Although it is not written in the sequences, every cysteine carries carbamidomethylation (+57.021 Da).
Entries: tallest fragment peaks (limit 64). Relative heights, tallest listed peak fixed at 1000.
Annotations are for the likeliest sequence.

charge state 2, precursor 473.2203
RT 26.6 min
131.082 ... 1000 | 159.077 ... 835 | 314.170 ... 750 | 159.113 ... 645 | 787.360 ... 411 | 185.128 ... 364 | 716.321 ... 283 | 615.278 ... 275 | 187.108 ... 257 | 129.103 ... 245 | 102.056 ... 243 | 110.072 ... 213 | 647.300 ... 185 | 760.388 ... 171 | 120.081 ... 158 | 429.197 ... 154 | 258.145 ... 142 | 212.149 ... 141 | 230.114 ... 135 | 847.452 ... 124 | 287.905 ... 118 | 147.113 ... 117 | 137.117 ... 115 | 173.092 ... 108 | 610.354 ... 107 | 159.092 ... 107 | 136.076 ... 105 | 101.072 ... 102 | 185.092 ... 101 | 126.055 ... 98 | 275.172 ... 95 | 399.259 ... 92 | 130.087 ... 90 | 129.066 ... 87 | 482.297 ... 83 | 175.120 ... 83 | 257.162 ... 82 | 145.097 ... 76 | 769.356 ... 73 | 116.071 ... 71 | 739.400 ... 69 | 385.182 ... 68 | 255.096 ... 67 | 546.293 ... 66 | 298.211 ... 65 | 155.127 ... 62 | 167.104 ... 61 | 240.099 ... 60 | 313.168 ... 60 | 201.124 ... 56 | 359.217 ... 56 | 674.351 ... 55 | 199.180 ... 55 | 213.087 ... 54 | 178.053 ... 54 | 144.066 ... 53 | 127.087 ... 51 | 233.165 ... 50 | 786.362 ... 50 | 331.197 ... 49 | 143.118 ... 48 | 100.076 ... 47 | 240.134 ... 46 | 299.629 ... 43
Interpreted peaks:
185.128	y1 +R(+10)
314.170	y2 +E
429.197	y3 +D
615.278	y4 +W
716.321	y5 +T
787.360	y6 +A
159.077	b2 +SA
230.114	b3 +A
299.629	y4-NH3++
769.356	y6-H2O
385.182	y6-H2O++
131.082	a2
145.097	internal AT-CO
173.092	internal AT
102.056	immonium E
159.092	immonium W
Top hit: SAATWDER(+10)
Reliability: 0.99
Modified residues: a heavy SILAC label on R8 | Calculated monoisotopic mass: 944.4227 Da | Precursor mass error: +3.5 ppm | Backbone bonds with an ion: 6 of 7 | Protein match: Spectrin beta chain, non-erythrocytic 1 (SPTBN1, Q01082)

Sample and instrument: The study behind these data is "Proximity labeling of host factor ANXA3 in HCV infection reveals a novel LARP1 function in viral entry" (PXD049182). Sample conditions: organism: Homo sapiens; hepatitis C virus; strain: Huh7.5; material: cell lysate streptavidin pull-down; extract: biotinylated proteins, streptavidin enrichment, in-gel trypsin digest. The protein sample was treated with trypsin for digestion. Fragmentation by HCD; spectra measured on Q Exactive.